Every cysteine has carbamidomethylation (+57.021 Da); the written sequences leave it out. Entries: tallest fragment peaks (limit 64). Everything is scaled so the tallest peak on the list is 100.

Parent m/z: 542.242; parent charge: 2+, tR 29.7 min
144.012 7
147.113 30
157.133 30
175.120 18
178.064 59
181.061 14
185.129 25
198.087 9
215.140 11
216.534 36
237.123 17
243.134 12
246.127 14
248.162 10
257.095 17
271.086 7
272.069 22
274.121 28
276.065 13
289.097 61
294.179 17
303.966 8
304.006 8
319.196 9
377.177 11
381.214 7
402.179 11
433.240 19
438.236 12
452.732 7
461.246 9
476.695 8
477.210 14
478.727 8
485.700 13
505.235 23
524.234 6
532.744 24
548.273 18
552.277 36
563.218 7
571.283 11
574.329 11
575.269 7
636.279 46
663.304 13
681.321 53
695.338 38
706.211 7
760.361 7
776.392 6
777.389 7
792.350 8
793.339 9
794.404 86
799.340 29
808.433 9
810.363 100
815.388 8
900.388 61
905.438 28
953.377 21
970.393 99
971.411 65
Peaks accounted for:
| m/z | ion |
|---|---|
| 147.113 | y1 |
| 246.127 | a2 |
| 248.162 | y2 |
| 274.121 | b2 |
| 319.196 | y3 |
| 433.240 | y4 |
| 476.695 | y8-H2O²⁺ |
| 485.700 | y8²⁺ |
| 548.273 | y5 |
| 695.338 | y6 |
| 792.350 | y7-H2O |
| 793.339 | y7-NH3 |
| 810.363 | y7 |
| 970.393 | y8 |
Sequence: ICDFDNATK - 99%
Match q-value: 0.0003; Neutral mass: 1082.469 Da; Order not fixed by the main ion series: none

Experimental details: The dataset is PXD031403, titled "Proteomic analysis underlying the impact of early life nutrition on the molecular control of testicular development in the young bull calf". Sample from Bos taurus. The sample: material: testes parenchyma. The proteins had been digested by trypsin. Mass spectrometer: Q Exactive. Fragmentation method: HCD.